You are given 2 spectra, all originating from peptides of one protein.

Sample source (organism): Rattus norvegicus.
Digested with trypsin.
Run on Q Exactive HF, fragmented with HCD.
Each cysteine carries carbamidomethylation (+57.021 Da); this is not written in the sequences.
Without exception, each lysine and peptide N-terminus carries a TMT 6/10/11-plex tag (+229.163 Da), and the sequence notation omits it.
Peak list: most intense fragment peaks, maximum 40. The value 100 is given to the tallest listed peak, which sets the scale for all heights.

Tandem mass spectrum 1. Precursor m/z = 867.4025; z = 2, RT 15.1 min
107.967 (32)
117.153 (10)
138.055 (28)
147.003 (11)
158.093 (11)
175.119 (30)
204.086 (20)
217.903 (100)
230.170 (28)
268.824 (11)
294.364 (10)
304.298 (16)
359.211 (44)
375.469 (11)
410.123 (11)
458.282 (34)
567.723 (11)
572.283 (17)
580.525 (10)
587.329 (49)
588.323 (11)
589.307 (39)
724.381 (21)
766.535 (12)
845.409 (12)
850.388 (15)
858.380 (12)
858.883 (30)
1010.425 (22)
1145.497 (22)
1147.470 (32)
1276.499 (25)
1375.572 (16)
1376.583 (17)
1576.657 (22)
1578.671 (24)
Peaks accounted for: y1 175.119, y5 589.307, y7 850.388, y8 1010.425, y9 1147.470, y10 1276.499, y11 1375.572, b1 359.211, b2 458.282, b3 587.329, b4 724.381, b7 1145.497, y1-NH3 158.093, y5-NH3 572.283, precursor-H2O 2+ 858.380, precursor-NH3 2+ 858.883, cleaved tag 230.170, y11 isotope 1376.583
Best match: EVEHCTCPPGYR
Assignment confidence: confident, 99%

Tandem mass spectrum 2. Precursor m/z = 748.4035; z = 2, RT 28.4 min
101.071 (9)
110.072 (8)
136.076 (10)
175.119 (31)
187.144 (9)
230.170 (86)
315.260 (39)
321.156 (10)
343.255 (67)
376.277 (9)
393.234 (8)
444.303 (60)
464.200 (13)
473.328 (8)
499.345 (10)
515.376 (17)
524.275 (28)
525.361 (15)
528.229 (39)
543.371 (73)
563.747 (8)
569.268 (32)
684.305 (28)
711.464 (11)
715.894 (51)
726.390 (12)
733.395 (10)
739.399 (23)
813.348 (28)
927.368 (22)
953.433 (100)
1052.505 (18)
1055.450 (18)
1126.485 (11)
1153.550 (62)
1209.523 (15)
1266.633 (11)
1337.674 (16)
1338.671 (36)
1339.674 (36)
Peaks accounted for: y1 175.119, y5 569.268, y9 953.433, y10 1052.505, y11 1153.550, b1 343.255, b2 444.303, b3 543.371, b5 711.464, y2-NH3 321.156, b3-H2O 525.361, a1 315.260, a3 515.376, precursor-H2O 2+ 739.399, Y immonium 136.076, cleaved tag 230.170
Best match: ITVPASEGSSYR
Assignment confidence: confident, 99%

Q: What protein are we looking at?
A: Heparan sulfate proteoglycan 2 (Hspg2, F1LTJ5).